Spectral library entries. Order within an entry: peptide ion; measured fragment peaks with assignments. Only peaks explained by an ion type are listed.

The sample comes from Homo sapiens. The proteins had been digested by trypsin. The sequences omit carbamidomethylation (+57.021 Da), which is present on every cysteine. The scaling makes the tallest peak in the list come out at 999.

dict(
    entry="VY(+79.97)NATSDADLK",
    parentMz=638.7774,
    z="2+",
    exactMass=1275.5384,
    mz=[260.194, 343.101, 446.259, 457.146, 528.181, 544.257, 561.285, 611.220, 629.239, 630.264, 630.763, 648.315, 716.264, 749.364, 820.400, 831.291, 934.453, 1000.337, 1160.438, 1177.483],
    y=[58, 394, 69, 109, 534, 197, 79, 128, 117, 282, 425, 238, 134, 999, 260, 235, 897, 167, 125, 158],
    assignment=["y2", "b2", "y4", "b3", "b4", "y5-NH3", "y5", "b5-H2O", "b5", "p-NH3²⁺", "p-NH3²⁺ 13C", "y6", "b6", "y7", "y8", "b7", "y9", "b9-NH3", "y10-NH3", "y10"]
)
Reliability: high

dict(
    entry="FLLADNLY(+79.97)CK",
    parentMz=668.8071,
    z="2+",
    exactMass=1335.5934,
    mz=[374.242, 538.727, 550.176, 560.306, 663.252, 777.297, 892.320, 963.362, 1058.437, 1076.454, 1171.516],
    y=[113, 103, 239, 61, 105, 40, 98, 602, 94, 999, 77],
    assignment=["b3", "y8²⁺", "y3", "b5", "y4", "y5", "y6", "y7", "y8-H2O", "y8", "y9-H2O"]
)
Reliability: high

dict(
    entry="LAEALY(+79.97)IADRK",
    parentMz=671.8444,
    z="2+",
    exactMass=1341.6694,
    mz=[272.124, 303.212, 385.206, 400.228, 479.741, 489.275, 515.263, 570.775, 579.783, 602.359, 615.299, 741.322, 845.392, 925.441, 958.478, 1022.477, 1029.511, 1140.526, 1158.566],
    y=[146, 214, 405, 141, 580, 693, 744, 999, 120, 522, 728, 81, 681, 138, 624, 81, 175, 96, 90],
    assignment=["int(AEA)", "y2", "b4", "y3-H2O", "y7²⁺", "y4", "y8²⁺", "y9-H2O²⁺", "y9²⁺", "y5", "y10²⁺", "b6", "y6", "b8", "y7", "b9-H2O", "y8", "y9-H2O", "y9"]
)
Reliability: high